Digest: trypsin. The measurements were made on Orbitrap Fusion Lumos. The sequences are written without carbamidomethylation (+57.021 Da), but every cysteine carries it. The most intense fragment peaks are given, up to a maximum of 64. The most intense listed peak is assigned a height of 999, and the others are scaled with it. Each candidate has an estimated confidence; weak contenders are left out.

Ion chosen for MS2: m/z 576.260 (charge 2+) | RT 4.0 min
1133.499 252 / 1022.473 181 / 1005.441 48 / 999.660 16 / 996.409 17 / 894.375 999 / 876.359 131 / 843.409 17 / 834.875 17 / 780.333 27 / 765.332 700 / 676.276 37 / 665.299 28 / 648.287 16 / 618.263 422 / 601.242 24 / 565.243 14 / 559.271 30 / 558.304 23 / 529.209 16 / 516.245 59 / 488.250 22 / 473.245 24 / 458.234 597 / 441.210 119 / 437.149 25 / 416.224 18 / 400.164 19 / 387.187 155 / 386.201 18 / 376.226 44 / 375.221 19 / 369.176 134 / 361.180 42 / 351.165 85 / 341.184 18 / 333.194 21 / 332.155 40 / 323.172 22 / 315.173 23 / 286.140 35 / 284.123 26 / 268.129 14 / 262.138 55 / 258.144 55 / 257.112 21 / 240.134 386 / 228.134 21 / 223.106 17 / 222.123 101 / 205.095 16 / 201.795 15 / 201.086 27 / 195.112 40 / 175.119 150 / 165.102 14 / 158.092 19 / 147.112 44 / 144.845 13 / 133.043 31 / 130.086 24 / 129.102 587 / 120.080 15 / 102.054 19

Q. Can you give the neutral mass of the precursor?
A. 1150.505 Da = 2 × (m/z − 1.00728).

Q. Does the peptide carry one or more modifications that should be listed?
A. Modifications to report: none.

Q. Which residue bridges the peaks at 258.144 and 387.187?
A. The residue matching the gap of 129.043 is glutamate (E), residue mass 129.043.

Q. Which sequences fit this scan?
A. EKEFCPGER, probability 99%

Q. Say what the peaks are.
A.
102.054: a1+
120.080: immonium F
133.043: immonium C(cam)
158.092: y1-NH3+
175.119: y1+
240.134: b2-H2O+
258.144: b2+
284.123: int(PGE)
361.180: y3+
369.176: b3-H2O+
387.187: b3+
437.149: int(EFC)
441.210: y4-NH3+
458.234: y4+
516.245: b4-H2O+
565.243: int(KEFC)
601.242: y5-NH3+
618.263: y5+
676.276: b5-H2O+
765.332: y6+
876.359: y7-H2O+
894.375: y7+
1005.441: y8-NH3+
1022.473: y8+

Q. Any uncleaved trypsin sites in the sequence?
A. Total missed: 1 (after K2).

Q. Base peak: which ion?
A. The peak at m/z 894.375 belongs to y7+, i.e. the last 7 residues (EFCPGER), charge 1+.

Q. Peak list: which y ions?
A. y1, y3, y4, y5, y6, y7 and y8.

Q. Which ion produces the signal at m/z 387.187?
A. What appears at m/z 387.187 is b3+, namely the first 3 residues (EKE), charge 1+.